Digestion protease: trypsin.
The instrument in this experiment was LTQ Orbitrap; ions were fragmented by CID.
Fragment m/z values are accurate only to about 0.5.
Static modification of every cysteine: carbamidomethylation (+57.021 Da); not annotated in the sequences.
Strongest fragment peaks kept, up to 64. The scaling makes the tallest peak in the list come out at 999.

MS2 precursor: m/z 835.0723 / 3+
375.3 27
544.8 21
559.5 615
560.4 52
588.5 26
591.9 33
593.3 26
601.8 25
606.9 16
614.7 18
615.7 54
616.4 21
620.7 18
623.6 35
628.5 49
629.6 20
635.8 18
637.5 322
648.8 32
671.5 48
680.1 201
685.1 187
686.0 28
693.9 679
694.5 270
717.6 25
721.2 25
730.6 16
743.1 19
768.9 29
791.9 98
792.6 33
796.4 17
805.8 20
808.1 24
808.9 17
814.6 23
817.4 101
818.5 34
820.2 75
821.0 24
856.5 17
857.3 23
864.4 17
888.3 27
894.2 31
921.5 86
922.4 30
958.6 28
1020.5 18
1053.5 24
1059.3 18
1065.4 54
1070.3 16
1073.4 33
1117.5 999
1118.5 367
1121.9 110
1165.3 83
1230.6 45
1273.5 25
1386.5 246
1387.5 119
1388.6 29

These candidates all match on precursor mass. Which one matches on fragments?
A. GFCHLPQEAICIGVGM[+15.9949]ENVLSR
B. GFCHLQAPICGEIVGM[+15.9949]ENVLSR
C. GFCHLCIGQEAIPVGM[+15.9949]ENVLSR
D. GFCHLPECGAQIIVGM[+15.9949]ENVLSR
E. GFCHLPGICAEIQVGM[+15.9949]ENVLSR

C fits best. Count the b and y ions that match: 15 for A, 20 for B, 26 for C, 18 for D and 16 for E.

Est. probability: 0.99
Assignments: 375.3 = y3 | 559.5 = y10^2 | 588.5 = y5 | 601.8 = b10^2 | 637.5 = b11^2 | 685.1 = b12-H2O^2 | 693.9 = b12^2 | 791.9 = b14^2 | 888.3 = b7 | 921.5 = y8 | 922.4 = y8 M+1 | 958.6 = b17^2 | 1020.5 = y9 | 1073.4 = b9 | 1117.5 = y10 | 1118.5 = y10 M+1 | 1121.9 = b20^2 | 1165.3 = b21^2 | 1230.6 = y11 | 1273.5 = b11 | 1386.5 = b12 | 1387.5 = b12 M+1